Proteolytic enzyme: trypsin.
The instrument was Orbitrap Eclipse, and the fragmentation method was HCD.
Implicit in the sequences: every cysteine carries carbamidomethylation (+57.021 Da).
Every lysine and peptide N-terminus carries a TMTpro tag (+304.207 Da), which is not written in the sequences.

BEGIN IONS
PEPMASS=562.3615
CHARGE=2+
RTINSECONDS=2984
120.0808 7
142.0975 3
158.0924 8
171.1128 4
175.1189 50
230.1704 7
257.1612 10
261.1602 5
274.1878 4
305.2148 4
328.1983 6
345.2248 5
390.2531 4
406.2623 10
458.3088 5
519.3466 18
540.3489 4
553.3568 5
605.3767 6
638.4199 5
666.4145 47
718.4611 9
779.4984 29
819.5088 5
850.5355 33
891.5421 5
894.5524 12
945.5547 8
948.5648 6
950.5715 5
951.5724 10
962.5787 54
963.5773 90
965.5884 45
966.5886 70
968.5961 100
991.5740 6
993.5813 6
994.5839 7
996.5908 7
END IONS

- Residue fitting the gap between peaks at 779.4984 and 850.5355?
  Observed 71.0371, residue mass 71.0371, matched to alanine (A).

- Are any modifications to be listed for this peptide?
  No, there is none to report.

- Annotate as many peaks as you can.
  120.0808 (F immonium) | 158.0924 (y1-NH3) | 175.1189 (y1) | 257.1612 (y2-NH3) | 274.1878 (y2) | 305.2148 (intact tag) | 328.1983 (y3-NH3) | 345.2248 (y3) | 406.2623 (b1) | 458.3088 (y4) | 519.3466 (b2) | 553.3568 (precursor-H2O²⁺) | 605.3767 (y5) | 638.4199 (a3) | 666.4145 (b3) | 718.4611 (y6) | 779.4984 (b4) | 850.5355 (b5)

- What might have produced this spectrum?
  TLFLAVR [99%]